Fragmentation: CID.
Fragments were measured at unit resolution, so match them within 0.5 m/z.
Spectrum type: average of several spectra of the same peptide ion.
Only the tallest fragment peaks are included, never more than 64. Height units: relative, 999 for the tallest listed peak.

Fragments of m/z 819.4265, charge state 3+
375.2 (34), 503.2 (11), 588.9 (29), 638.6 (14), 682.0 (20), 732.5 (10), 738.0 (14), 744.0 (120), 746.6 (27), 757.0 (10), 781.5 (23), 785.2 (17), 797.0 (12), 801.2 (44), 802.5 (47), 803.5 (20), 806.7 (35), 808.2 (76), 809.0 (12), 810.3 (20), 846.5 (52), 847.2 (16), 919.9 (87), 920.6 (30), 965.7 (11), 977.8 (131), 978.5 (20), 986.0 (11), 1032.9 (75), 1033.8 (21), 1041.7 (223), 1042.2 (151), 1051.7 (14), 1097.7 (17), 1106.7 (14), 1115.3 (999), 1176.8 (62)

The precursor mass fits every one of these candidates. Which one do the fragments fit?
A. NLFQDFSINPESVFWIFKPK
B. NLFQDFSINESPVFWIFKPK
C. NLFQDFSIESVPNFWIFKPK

The answer is C. Matched b and y ions stand at 12 for A, 11 for B and 15 for C.

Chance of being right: 99%
Fragment assignments:
375.2 b3
588.9 y9 2+
744.0 y18 3+
781.5 y19 3+
846.5 y14 2+
919.9 y15 2+
977.8 y16 2+
1041.7 y17 2+
1115.3 y18 2+
1176.8 y9